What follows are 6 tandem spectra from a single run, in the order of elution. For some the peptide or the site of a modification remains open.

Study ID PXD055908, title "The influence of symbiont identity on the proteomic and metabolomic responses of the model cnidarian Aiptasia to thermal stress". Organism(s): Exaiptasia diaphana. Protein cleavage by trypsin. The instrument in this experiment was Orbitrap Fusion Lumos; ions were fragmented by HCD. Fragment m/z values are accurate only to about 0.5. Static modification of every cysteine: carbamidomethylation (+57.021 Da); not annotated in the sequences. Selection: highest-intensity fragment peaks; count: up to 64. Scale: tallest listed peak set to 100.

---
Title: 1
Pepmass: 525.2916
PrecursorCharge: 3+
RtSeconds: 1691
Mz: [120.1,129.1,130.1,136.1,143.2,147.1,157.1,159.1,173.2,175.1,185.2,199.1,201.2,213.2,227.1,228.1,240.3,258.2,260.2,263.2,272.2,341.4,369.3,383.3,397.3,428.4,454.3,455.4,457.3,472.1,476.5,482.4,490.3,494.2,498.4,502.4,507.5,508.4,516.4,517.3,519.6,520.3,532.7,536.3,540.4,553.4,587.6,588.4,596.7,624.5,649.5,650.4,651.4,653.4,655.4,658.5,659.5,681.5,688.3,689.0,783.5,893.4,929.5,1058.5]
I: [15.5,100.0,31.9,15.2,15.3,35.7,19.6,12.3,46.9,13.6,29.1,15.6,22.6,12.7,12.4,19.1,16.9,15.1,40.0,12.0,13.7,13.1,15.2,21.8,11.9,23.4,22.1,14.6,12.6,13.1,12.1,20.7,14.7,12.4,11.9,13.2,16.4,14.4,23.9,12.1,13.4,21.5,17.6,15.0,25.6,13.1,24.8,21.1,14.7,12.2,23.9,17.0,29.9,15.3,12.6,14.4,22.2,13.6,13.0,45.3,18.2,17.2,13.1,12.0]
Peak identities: 147.1 = y_1 +K; 260.2 = y_2 +L; 536.3 = y_4 +EM[+15.9949]; 651.4 = y_5 +D; 893.4 = y_7 +NQ; 228.1 = b_2 +VK; 454.3 = b_4 +LL; 553.4 = b_5 +V; 681.5 = b_6 +Q; 129.1 = y_1-H2O; 341.4 = b_6²⁺ or b_3
Peptide call: VKLLVQNQDEM[+15.9949]LK
Confidence: 65%
Runners-up: VKLLVQNQDEM[+15.9949]IK (confidence 25%)

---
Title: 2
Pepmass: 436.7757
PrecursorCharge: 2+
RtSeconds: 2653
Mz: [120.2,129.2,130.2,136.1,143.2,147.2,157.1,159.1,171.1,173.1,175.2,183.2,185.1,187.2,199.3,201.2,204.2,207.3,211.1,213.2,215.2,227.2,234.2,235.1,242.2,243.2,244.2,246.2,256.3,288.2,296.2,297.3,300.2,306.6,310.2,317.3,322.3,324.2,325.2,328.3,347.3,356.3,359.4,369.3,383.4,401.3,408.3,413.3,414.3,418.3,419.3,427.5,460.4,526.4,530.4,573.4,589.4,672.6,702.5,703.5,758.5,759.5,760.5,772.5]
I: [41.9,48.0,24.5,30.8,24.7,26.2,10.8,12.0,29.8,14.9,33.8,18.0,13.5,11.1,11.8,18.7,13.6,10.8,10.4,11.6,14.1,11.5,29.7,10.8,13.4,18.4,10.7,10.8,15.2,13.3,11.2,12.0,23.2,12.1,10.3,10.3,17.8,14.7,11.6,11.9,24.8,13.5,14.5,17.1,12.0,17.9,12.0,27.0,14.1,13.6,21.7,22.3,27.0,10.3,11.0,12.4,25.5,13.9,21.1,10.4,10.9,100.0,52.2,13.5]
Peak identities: 147.2 = y_1 +K; 234.2 = y_2 +S; 347.3 = y_3 +I; 460.4 = y_4 +L; 589.4 = y_5 +E; 702.5 = y_6 +L; 759.5 = y_7 +G; 171.1 = b_2 +LG; 413.3 = b_4 +LE; 526.4 = b_5 +L; 129.2 = y_1-H2O; 143.2 = a_2; 256.3 = a_3; 703.5 = y_6 13C; 760.5 = y_7 13C
Peptide call: LGLELISK
Confidence: 95%
Bonds covered: 7 of 7 | Protein's organism: Exaiptasia diaphana

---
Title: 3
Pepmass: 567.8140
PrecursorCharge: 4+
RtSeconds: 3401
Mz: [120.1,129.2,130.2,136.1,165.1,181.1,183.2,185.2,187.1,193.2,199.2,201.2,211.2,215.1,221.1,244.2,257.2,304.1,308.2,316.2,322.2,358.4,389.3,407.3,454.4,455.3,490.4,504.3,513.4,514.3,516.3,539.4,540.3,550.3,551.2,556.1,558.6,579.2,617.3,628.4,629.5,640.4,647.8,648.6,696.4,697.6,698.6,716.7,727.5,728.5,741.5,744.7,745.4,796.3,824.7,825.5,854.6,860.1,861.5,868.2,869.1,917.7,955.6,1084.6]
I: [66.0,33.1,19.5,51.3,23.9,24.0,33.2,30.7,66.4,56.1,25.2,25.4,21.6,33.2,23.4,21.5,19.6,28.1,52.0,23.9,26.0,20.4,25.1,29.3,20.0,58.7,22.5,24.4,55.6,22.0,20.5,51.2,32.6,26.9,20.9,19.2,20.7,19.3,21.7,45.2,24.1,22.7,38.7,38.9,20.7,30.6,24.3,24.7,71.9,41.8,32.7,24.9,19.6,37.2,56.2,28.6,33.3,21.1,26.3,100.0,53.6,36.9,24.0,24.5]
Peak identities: 244.2 = y_2 +PK; 513.4 = y_4 +LR; 257.2 = y_4²⁺; 628.4 = y_5 +D; 741.5 = y_6 +L; 854.6 = y_7 +L; 796.3 = y_14²⁺; 824.7 = y_15²⁺ +G; 550.3 = y_15³⁺; 868.2 = y_16²⁺ +S; 579.2 = y_16³⁺; 917.7 = y_17²⁺ +V; 221.1 = b_2 +GY; 322.2 = b_3 +T; 129.2 = y_1-H2O; 304.1 = b_3-H2O; 516.3 = b_5-H2O; 193.2 = a_2; 407.3 = a_4; 136.1 = immonium Y; 514.3 = y_4 13C; 629.5 = y_5 13C
Peptide call: GYTLVSGGTDNHLVLLDLRPK
Confidence: 99%
Bonds covered: 11 of 20 | Protein's organism: Exaiptasia diaphana

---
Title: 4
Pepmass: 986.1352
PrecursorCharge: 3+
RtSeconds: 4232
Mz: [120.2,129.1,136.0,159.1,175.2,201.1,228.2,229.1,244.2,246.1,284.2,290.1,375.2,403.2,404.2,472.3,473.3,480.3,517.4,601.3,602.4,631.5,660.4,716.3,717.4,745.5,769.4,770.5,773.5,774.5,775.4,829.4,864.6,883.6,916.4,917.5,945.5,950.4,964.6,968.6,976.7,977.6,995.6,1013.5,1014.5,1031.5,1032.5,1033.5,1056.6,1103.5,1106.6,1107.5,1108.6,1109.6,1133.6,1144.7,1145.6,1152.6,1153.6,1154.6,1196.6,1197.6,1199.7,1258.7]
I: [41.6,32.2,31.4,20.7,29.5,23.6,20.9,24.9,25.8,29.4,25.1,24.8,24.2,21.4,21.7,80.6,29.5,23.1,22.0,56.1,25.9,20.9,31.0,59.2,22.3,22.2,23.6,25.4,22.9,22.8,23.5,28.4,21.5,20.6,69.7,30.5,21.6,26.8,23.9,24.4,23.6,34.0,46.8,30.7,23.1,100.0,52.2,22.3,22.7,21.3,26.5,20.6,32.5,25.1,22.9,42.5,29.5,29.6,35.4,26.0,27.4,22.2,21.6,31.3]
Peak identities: 175.2 = y_1 +R; 246.1 = y_2 +A; 472.3 = y_4 +PE; 601.3 = y_5 +E; 716.3 = y_6 +D; 829.4 = y_7 +L; 916.4 = y_8 +S; 1031.5 = y_9 +D; 1144.7 = y_10 +L; 1258.7 = y_11 +N; 995.6 = b_8; 1108.6 = b_9 +I; 228.2 = y_2-H2O; 1013.5 = y_9-H2O; 977.6 = b_8-H2O; 375.2 = b_3 or y_3; 136.0 = immonium Y; 473.3 = y_4 13C; 602.4 = y_5 13C; 717.4 = y_6 13C; 917.5 = y_8 13C; 1032.5 = y_9 13C; 1109.6 = b_9 13C; 1145.6 = y_10 13C
Peptide call: YPNKYESIISTLCENLDSLDEPEAR
Confidence: 99%
Bonds covered: 12 of 24 | Protein's organism: Exaiptasia diaphana

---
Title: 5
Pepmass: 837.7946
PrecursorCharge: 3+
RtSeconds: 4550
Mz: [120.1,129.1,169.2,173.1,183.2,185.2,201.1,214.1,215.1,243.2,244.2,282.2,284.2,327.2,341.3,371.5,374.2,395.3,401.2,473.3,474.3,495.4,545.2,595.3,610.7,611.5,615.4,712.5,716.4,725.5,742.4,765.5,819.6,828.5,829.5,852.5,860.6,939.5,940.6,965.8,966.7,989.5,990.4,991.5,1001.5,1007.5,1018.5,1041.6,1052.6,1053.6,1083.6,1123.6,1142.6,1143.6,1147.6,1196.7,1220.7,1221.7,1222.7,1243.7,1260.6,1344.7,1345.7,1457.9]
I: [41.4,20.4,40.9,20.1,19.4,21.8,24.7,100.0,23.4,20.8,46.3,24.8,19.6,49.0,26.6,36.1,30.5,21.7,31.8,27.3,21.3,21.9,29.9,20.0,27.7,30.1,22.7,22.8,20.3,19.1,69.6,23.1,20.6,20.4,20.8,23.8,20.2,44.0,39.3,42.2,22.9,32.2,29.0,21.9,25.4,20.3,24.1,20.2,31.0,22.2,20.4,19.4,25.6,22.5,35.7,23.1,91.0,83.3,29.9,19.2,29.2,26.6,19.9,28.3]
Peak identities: 712.5 = y_6; 1041.6 = y_9 +TLD; 1142.6 = y_10 +T; 1243.7 = y_11 +T; 1344.7 = y_12 +T; 1457.9 = y_13 +I; 860.6 = y_15²⁺ +YV; 965.8 = y_17²⁺ +PL; 1001.5 = y_18²⁺ +A; 214.1 = b_2 +VN; 327.2 = b_3 +L; 129.1 = y_1-H2O; 243.2 = y_2-NH3; 1143.6 = y_10 13C; 1345.7 = y_12 13C
Peptide call: VNLIAAPLYVITTTTLDHEEGLK
Confidence: 99%
Bonds covered: 11 of 22 | Protein's organism: Exaiptasia diaphana

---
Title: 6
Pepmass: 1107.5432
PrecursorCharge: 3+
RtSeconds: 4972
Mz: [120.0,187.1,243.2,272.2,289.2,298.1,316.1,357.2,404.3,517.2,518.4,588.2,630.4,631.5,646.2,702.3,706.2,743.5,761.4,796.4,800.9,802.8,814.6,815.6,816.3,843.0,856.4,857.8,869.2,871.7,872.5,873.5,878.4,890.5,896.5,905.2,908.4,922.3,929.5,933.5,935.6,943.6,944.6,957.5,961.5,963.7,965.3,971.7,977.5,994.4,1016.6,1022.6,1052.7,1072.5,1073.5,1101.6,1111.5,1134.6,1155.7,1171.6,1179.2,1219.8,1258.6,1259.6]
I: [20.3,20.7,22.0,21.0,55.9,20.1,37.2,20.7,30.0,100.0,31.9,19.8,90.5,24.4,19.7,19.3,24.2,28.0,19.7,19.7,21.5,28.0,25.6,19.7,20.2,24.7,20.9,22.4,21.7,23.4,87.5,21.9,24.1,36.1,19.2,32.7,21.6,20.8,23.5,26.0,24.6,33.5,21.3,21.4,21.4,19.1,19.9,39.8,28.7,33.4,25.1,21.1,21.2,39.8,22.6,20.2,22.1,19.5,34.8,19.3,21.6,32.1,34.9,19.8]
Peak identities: 289.2 = y_2 +NR; 404.3 = y_3 +D; 517.2 = y_4 +L; 630.4 = y_5 +I; 743.5 = y_6 +L; 814.6 = y_7 +A; 943.6 = y_8 +E; 1072.5 = y_9 +E; 1219.8 = y_10 +M[+15.9949]; 187.1 = b_2 +DA; 316.1 = b_3 +E; 702.3 = b_7; 1016.6 = b_10 +KAD; 1258.6 = b_12 +LE; 272.2 = y_2-NH3; 298.1 = b_3-H2O; 1111.5 = b_11-H2O; 905.2 = b_18-H2O²⁺; 120.0 = immonium F; 518.4 = y_4 13C; 631.5 = y_5 13C; 944.6 = y_8 13C; 1073.5 = y_9 13C; 1259.6 = b_12 13C
Peptide call: DAEIADSKADLEVIEGLGFQM[+15.9949]EEALILDNR
Confidence: 90%
Bonds covered: 14 of 29 | Protein's organism: Exaiptasia diaphana